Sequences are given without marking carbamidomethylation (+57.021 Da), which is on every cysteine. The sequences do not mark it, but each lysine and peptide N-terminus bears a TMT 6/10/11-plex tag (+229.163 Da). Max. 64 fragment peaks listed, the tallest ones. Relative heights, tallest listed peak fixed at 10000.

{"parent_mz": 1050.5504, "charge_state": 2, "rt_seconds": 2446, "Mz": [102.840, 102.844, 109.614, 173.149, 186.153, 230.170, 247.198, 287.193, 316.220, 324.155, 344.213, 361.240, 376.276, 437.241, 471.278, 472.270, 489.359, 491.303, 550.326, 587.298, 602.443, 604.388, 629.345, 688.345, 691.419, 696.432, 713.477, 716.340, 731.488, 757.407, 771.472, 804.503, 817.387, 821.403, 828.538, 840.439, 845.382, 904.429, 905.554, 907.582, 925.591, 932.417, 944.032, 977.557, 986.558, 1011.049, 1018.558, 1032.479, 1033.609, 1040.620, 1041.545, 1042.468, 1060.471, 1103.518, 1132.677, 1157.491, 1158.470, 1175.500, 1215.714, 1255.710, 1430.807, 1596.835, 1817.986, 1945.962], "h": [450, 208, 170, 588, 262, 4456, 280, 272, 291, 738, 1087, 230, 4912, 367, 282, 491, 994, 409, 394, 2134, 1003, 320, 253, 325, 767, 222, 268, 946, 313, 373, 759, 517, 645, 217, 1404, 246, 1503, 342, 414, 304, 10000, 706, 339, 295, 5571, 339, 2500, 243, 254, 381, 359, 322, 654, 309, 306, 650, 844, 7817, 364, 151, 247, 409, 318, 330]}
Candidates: {"NQDEESQDPPELLK": "confident"}
Formula: C84[13C]8H148N20[15N]2O33
Monoisotopic mass: 2099.0788 Da
Error: +3.5 ppm
Backbone bonds with an ion: 13 of 13
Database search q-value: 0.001
Residues the ladder does not order: none
Explained peaks: 230.170: cleaved tag | 316.220: a_1 | 324.155: int PPE | 344.213: b_1 | 376.276: y_1 | 437.241: int PPEL | 472.270: b_2 | 489.359: y_2 | 550.326: int PPELL | 587.298: b_3 | 602.443: y_3 | 688.345: a_4 | 713.477: y_4-H2O | 716.340: b_4 | 731.488: y_4 | 757.407: y_11^2+ | 817.387: a_5 | 828.538: y_5 | 845.382: b_5 | 907.582: y_6-H2O | 925.591: y_6 | 932.417: b_6 | 1032.479: a_7 | 1040.620: y_7 | 1041.545: p-H2O^2+ | 1042.468: b_7-H2O | 1060.471: b_7 | 1157.491: b_8-H2O | 1158.470: b_8-NH3 | 1175.500: b_8 | 1255.710: y_9

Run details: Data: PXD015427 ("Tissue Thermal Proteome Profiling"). Sample organism: Rattus norvegicus. Protease: trypsin. For these measurements the instrument was Q Exactive and fragmentation was done by HCD.